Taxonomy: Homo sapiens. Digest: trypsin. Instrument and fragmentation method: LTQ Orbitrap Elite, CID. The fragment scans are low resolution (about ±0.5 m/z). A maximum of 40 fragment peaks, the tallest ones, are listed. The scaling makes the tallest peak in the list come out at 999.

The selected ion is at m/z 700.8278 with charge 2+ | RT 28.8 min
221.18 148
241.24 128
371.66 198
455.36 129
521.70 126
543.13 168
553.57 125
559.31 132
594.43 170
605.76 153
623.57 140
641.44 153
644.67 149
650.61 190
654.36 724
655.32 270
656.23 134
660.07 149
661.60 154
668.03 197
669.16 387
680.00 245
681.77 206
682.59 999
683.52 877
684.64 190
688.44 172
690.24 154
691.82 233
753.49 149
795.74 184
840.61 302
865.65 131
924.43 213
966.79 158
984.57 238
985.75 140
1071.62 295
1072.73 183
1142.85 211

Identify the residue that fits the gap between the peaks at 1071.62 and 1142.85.
The residue matching the gap of 71.23 is alanine (A), residue mass 71.04.

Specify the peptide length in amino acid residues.
14 residues.

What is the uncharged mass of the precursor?
The neutral mass is 1399.641 Da, from (m/z − 1.00728) × 2.

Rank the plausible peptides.
EEASGSSVTAEEAK(+6.02)
Probability correct: 0.99

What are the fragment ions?
241.24 b2-H2O
543.13 b6-H2O
553.57 y5
654.36 y6
655.32 y6 isotope
691.82 parent-H2O++
753.49 y7
840.61 y8
984.57 y10
985.75 y10 isotope
1071.62 y11
1072.73 y11 isotope
1142.85 y12